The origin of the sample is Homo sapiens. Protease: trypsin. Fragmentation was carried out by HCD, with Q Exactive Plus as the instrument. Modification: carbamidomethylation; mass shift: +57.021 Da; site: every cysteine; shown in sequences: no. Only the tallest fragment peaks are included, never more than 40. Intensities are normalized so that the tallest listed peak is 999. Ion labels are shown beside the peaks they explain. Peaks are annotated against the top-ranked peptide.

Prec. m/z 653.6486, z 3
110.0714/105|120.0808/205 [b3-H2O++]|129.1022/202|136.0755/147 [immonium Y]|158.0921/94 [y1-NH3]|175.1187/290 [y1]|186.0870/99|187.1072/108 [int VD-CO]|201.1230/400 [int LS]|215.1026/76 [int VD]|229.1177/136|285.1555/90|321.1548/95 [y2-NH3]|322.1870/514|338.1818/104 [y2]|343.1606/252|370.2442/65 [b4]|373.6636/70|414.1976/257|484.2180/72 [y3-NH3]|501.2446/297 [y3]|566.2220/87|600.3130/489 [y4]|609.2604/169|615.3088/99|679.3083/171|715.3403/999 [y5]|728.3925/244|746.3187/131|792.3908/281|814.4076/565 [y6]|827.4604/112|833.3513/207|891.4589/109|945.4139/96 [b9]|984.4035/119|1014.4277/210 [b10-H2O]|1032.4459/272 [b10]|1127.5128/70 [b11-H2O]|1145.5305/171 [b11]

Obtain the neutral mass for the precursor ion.
1957.924 Da, obtained as 3 × (m/z − 1.00728).

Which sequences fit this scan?
KAGLSEEDDSLVDVYYR (0.99)
Likely interfering peptide: DINAVLIDM[+15.9949]ER, 2+, precursor 652.83. Ions: b2 = 229.1177; b3 = 343.1606; b4 = 414.1976; y4 = 566.2220; y5 = 679.3083; y6 = 792.3908; y7 = 891.4589